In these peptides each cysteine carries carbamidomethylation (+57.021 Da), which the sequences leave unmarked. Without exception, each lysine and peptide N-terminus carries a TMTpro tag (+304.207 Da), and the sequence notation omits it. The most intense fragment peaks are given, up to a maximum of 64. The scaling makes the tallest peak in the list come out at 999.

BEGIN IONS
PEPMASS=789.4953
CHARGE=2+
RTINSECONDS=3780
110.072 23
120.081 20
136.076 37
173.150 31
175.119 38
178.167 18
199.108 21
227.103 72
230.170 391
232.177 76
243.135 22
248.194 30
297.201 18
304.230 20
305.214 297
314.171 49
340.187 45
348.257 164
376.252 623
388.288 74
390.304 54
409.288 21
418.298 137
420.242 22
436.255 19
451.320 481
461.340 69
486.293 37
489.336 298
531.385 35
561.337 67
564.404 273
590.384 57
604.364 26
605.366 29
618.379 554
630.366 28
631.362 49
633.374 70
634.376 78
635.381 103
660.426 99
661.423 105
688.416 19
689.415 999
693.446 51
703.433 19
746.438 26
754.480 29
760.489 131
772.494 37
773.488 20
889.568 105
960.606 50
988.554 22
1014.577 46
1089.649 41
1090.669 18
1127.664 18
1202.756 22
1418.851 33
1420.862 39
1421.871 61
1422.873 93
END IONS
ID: AIEAVPELK
Confidence: 0.99
Molecular formula: C60[13C]14H126N12[15N]4O20
Theoretical neutral mass: 1576.9685 Da
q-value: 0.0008
Precursor neutral mass: 1576.976 Da
Order not fixed by the main ion series: V5-P6
Peaks accounted for:
- 199.108: int. PE-CO
- 227.103: int. PE
- 243.135: int. IE
- 305.214: cleaved tag
- 314.171: int. IEA
- 340.187: int. PEL
- 348.257: a1
- 376.252: b1
- 451.320: y1
- 461.340: a2
- 489.336: b2
- 564.404: y2
- 590.384: a3
- 618.379: b3
- 661.423: a4
- 689.415: b4
- 693.446: y3
- 772.494: y4-H2O
- 889.568: y5
- 960.606: y6
- 1014.577: b7
- 1089.649: y7
- 1127.664: b8

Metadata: The sample is from Arabidopsis thaliana. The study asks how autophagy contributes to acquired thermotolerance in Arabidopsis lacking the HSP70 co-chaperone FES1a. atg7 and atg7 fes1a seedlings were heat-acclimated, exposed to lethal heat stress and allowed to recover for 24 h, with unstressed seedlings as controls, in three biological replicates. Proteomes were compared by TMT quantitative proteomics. The enzyme used for digestion was trypsin. The instrument was Q Exactive HF, and the fragmentation method was HCD.